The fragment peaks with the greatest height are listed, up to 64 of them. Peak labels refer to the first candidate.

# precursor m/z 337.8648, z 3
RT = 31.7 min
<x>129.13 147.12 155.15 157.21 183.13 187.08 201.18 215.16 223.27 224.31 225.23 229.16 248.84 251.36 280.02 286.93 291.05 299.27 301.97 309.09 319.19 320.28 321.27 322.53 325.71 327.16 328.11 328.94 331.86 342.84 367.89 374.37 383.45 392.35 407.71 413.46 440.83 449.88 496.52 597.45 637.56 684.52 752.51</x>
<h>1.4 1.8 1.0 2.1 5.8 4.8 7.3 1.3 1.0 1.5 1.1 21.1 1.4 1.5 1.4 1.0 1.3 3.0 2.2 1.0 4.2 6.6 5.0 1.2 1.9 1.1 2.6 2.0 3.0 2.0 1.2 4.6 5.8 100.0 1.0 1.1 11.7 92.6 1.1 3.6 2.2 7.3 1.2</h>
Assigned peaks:
  201.18 a2
  229.16 b2
  299.27 y5++
  328.11 b3
  331.86 prec-H2O+++
  392.35 y7++
  440.83 y8-H2O++
  449.88 y8++
  597.45 y5
  684.52 y6
Call: IDVSTHLVK
Reliability: high
Lower-ranked matches: none in contention
Modified residues: none; Explained intensity: 77%; Backbone bonds with an ion: 4 of 8

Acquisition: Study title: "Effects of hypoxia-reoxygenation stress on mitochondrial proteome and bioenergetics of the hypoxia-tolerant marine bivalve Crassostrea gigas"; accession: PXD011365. In terms of species, the sample is from Magallana gigas. The peptides result from digestion with trypsin. Fragmentation: CID. Low-resolution MS/MS; allow 0.5 m/z on fragment masses.